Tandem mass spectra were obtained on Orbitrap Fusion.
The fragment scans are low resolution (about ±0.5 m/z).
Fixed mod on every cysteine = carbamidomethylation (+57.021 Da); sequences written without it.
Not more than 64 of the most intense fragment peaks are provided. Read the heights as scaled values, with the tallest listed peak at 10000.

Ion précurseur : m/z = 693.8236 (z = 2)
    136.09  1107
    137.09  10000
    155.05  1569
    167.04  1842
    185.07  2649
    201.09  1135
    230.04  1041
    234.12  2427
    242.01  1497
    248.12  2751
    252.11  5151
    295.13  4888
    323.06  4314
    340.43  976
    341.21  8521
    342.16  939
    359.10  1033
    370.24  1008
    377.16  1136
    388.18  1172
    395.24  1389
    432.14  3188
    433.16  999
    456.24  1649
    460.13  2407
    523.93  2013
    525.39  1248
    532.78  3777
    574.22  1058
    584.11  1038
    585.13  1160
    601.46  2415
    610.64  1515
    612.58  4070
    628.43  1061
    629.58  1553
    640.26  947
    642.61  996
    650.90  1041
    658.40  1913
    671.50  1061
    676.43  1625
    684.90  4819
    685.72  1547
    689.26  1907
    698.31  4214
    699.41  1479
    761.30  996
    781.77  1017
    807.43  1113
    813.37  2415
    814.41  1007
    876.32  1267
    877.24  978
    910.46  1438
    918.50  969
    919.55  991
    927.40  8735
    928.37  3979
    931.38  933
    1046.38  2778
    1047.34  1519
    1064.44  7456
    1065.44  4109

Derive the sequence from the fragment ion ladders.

Precursor neutral mass is 1385.633 Da (m/z 693.8236, charge state 2+).

In the y series, reading runs from the C-terminus and begins at water plus a proton (19.018):
y(n) 185.07: +166.05 = residues left unassigned
y(n) 242.01: +56.94 = G
y(n) 341.21: +99.20 = V
y(n) 456.24: +115.03 = D
y(n) 585.13: +128.89 = E
y(n) 698.31: +113.18 = L/I
y(n) 813.37: +115.06 = D
y(n) 927.40: +114.03 = N
y(n) 1064.44: +137.04 = H
Taking the last y ion from MH+ leaves 322.20 = residues left unassigned

b ions read from the N-terminal end; the starting point is a proton (1.007):
b(n) 323.06: +322.05 = residues left unassigned
b(n) 460.13: +137.07 = H
b(n) 574.22: +114.09 = N
b(n) 689.26: +115.04 = D
b(n) 931.38: +242.12 = a gap that may be E + L/I, or K/Q + N (this step gives no order)
b(n) 1046.38: +115.00 = D
Gap between the last b ion and the whole peptide (MH+, less water): 322.25 = residues left unassigned

Sequence with mass gaps: [gap 322.05]HNDLEDVG[gap 166.05]. Each L may be isoleucine.

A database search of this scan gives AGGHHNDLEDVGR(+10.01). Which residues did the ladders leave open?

322.05: AGGH, 322.139 by calculation
166.05: R(+10.01), 166.109 by calculation
Total: 1385.631 Da calculated, 1385.633 Da from the precursor.

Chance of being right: 99%
Fragment ions:
927.40	y8
341.21	y3
1064.44	y9
295.13	a4
684.90	precursor-18^2+
323.06	b4
698.31	y6
1065.44	y9 iso1
928.37	y8 iso1
532.78	y9^2+
432.14	a5
1046.38	b10
185.07	y1
601.46	y10^2+
813.37	y7
460.13	b5
658.40	y12^2+
689.26	b7
167.04	y1-18
456.24	y4
1047.34	b10 iso1
242.01	y2
699.41	y6 iso1
585.13	y5
574.22	b6
814.41	y7 iso1
931.38	b9